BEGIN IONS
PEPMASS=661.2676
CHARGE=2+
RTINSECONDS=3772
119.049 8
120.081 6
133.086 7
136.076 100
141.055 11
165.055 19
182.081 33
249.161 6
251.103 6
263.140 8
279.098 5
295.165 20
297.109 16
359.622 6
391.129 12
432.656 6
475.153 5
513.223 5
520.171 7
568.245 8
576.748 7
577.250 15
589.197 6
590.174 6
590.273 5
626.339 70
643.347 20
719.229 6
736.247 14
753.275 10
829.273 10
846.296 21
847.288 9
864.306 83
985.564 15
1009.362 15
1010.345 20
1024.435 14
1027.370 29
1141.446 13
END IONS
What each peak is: 182.081: y1, 295.165: y2, 391.129: b3, 520.171: b4, 736.247: b6, 864.306: b7, 1027.370: b8, 589.197: b5-H2O, 590.174: b5-NH3, 846.296: b7-H2O, 1009.362: b8-H2O, 1010.345: b8-NH3, 136.076: immonium Y
Best match: QM[Oxidation]DESEQYLY (very strong)
Mods: oxidation on M2 | Molecular formula: C56H80N12O23S | Theoretical neutral mass: 1320.5180 Da | Share of listed intensity explained: 54% | Bonds covered: 6 of 9 | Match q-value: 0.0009 | Source protein: Kinesin-associated protein 3 (KIFAP3, Q92845) | Position in protein: 691-700 | Precursor neutral mass: 1320.521 Da

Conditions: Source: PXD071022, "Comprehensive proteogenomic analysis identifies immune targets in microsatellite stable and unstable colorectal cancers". The sample was obtained from Homo sapiens. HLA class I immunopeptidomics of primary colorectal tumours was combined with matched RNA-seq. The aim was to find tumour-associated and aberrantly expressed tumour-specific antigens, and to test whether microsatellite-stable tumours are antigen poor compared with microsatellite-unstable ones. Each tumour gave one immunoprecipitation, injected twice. Sample conditions: material: primary tumor tissue (colon); clinical group: colorectal adenocarcinoma; extract: HLA class I peptides (W6/32 immunoprecipitation). The experiment did not involve protease digestion of the sample. Measured on Orbitrap Ascend.